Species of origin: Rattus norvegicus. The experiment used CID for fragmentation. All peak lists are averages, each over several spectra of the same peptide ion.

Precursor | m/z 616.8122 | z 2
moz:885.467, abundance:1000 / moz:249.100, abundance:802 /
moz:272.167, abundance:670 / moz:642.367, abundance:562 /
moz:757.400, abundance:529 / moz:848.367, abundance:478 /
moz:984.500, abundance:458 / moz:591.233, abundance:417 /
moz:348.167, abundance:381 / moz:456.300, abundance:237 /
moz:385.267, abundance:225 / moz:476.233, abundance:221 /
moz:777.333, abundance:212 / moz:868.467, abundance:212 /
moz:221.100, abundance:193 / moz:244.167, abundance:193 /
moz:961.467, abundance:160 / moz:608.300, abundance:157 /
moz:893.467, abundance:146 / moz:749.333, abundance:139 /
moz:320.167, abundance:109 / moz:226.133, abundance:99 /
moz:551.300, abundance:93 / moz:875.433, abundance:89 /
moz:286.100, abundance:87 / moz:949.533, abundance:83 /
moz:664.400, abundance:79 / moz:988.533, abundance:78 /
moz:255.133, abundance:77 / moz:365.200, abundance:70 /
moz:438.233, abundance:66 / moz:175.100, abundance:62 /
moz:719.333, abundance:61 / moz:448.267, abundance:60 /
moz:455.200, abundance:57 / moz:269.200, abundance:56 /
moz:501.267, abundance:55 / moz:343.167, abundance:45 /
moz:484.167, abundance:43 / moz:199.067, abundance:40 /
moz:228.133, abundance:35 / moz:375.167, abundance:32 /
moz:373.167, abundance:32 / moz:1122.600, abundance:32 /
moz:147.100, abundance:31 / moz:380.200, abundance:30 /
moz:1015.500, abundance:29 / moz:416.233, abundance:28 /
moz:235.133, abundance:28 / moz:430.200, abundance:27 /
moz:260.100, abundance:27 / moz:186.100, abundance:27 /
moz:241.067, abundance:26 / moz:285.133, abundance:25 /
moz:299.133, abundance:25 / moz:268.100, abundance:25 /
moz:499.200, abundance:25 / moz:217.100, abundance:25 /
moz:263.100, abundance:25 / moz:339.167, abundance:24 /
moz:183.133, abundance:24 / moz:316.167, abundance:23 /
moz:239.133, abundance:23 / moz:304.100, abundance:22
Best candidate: Q[Gln->pyro-Glu]HVQDWAIPR, very strong, 99%
Modified residues: cyclisation to pyroglutamate on Q1; Formula: C56H81N17O15; Theoretical neutral mass: 1231.6098 Da; Share of listed intensity explained: 75%; Cleavages seen: 7 of 9
What each peak is:
885.467 y7
249.100 b2
272.167 y2
642.367 y5
757.400 y6
848.367 b7
984.500 y8
591.233 b5
348.167 b3
456.300 y4
385.267 y3
476.233 b4
777.333 b6
221.100 a2
961.467 b8
608.300 parent-NH3++
749.333 a6
320.167 a3
365.200 HVQ internal
343.167 VQD internal
228.133 VQ internal